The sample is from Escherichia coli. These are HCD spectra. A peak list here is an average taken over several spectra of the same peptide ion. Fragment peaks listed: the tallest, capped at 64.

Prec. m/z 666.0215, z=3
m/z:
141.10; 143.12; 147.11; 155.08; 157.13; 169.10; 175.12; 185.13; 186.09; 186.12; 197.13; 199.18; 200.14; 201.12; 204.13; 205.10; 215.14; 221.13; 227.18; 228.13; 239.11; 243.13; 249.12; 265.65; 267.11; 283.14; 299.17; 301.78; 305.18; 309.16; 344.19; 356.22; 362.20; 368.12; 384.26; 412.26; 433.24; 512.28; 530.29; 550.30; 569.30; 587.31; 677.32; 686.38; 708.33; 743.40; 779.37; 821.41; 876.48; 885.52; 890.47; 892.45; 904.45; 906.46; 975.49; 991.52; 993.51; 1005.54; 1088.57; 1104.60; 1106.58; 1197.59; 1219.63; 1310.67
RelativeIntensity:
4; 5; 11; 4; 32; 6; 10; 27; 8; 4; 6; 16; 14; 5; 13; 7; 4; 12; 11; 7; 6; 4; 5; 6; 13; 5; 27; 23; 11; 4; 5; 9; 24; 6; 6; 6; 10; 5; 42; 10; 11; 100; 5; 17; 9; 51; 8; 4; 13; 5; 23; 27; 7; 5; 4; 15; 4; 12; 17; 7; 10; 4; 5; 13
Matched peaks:
147.11	y1
204.13	y2
305.18	y3
362.20	y4
433.24	y5
530.29	y6
265.65	y6 2+
587.31	y7
686.38	y8
743.40	y9
890.47	y10
991.52	y11
1104.60	y12
1219.63	y13
906.46	y18 2+
185.13	b2
299.17	b3
412.26	b4
892.45	b8
1005.54	b9
1106.58	b10
1310.67	b12
186.12	y2-H2O
344.19	y4-H2O
512.28	y6-H2O
569.30	y7-H2O
1088.57	b10-H2O
157.13	a2
384.26	a4
141.10	int(PA-CO)
155.08	int(GP)
169.10	int(PA)
186.09	int(AN)
197.13	int(IT-H2O)
199.18	int(IL-CO)
200.14	int(NI-CO)
205.10	int(FG)
215.14	int(IT)
221.13	int(TF-CO)
227.18	int(IL)
228.13	int(NI)
249.12	int(TF)
283.14	int(GPAG)
368.12	int(DHD)
Peptide: IANILDHDITFGVGPAGTGK
Match confidence: high
Chemical formula: C89H142N24O28
Share of listed intensity explained: 81%
Bonds covered: 16 of 19
From protein: PhoH-like protein (ybeZ, P0A9K3)